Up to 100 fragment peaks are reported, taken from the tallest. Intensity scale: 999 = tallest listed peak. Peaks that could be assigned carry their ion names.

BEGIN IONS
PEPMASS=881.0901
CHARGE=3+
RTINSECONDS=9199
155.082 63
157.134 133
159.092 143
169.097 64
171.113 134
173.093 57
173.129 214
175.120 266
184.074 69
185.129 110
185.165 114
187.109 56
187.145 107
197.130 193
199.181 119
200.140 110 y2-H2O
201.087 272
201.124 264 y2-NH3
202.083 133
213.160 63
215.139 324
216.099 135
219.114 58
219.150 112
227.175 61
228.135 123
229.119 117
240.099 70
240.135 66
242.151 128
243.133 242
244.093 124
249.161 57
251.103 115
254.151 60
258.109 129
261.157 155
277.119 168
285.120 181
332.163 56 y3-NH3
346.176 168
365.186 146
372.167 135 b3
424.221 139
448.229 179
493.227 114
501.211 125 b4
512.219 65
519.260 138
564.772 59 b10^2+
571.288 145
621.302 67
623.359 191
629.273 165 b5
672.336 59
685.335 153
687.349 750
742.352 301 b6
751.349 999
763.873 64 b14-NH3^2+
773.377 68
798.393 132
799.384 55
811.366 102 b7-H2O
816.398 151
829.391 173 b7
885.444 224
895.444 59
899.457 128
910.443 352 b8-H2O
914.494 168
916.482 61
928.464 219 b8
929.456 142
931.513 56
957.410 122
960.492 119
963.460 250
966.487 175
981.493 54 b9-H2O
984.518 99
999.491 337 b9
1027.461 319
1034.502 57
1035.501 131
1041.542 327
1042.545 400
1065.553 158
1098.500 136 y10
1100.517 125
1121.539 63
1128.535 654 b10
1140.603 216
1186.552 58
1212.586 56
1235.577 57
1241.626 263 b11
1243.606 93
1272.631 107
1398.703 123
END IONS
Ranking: {"AYHEQLSVAEITNSSFEPASMMAK": "strong"}
Modified residues: none
Elemental formula: C114H177N29O39S2
Cleavages seen: 10 of 23
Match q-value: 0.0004

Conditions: Digestion protease: trypsin. Acquisition instrument: Q Exactive.